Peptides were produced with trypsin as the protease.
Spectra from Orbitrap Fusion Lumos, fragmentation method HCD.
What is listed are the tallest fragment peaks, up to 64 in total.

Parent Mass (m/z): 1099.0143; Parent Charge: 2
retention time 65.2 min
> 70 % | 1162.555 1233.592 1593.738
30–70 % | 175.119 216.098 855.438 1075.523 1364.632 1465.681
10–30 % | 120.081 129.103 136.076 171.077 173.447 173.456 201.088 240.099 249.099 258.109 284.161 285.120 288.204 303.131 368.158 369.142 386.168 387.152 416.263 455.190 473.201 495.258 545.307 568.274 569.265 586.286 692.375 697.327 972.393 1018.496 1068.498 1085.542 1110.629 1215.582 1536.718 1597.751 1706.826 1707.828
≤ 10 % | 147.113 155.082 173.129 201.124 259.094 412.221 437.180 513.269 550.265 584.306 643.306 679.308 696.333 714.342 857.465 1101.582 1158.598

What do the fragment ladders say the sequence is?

Given a precursor m/z of 1099.0143 and a charge of 2+, the neutral mass equals 2196.014 Da.

y series (read from the C-terminus; start 19.018, water plus a proton):
y1 175.119: +156.101 = R
y2 288.204: +113.085 = L/I
y3 416.263: +128.059 = Q
y4 545.307: +129.044 = E
y5 692.375: +147.068 = F
y6 855.438: +163.063 = Y
y7 1018.496: +163.058 = Y
y8 1075.523: +57.027 = G
y9 1162.555: +87.032 = S
y10 1233.592: +71.037 = A
y11 1364.632: +131.040 = M
y12 1465.681: +101.049 = T
y13 1536.718: +71.037 = A
y14 1593.738: +57.020 = G
y15 1706.826: +113.088 = L/I
Step from the last y ion to MH+: 490.20 = an unread stretch

Starting from a proton (1.007), the b series reads from the N-terminus:
b2 216.098: +215.091 = a gap that could be N + T, or Q + S
b3 303.131: +87.033 = S

The complement of y 1706.826 lies 188.07 from b 303.131: a gap that could be G + M, or S + T

These steps get as far as {215.091}S{188.07}LGATMASGYYFEQLR, leaving the gaps open. Leu and Ile weigh the same, so both are written L.

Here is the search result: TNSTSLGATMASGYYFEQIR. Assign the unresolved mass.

215.091: TN, 215.091 by calculation
188.07: TS, 188.080 by calculation
Whole peptide: calculated 2196.016 Da, measured 2196.014.

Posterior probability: 99%
Labelled peaks: 120.08 -> imm. F | 136.08 -> imm. Y | 173.13 -> int(SL-CO) | 175.12 -> y1 | 201.12 -> int(SL) | 216.10 -> b2 | 240.10 -> int(EQ-H2O) | 258.11 -> int(EQ) | 285.12 -> b3-H2O | 288.20 -> y2 | 303.13 -> b3 | 386.17 -> b4-H2O | 387.15 -> b4-NH3 | 416.26 -> y3 | 473.20 -> b5-H2O | 545.31 -> y4 | 586.29 -> b6-H2O | 643.31 -> b7-H2O | 692.38 -> y5 | 714.34 -> b8-H2O | 855.44 -> y6 | 1018.50 -> y7 | 1075.52 -> y8 | 1162.56 -> y9 | 1215.58 -> y10-H2O | 1233.59 -> y10 | 1364.63 -> y11 | 1465.68 -> y12 | 1536.72 -> y13 | 1593.74 -> y14 | 1706.83 -> y15 | 1707.83 -> y15 iso1